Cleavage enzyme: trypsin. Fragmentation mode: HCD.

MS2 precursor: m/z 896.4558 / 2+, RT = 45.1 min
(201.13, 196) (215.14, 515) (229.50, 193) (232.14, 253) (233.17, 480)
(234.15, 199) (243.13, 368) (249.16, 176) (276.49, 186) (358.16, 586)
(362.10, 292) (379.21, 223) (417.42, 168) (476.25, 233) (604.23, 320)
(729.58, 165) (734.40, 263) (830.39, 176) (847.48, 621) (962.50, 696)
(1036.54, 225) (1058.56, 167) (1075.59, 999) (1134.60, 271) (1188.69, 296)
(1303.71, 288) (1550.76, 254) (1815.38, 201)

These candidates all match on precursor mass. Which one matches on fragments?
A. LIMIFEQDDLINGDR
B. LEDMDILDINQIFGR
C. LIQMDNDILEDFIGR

Option: B; peptide: LEDMDILDINQIFGR.

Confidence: 0.99
Annotated peaks: y9 1075.59, y8 962.50, y7 847.48, b3 358.16, a2 215.14, b2 243.13, b5 604.23, y10 1188.69, internal DMD 362.10, y11 1303.71, y6 734.40, y2 232.14, y3 379.21, b7 830.39, y9-NH3 1058.56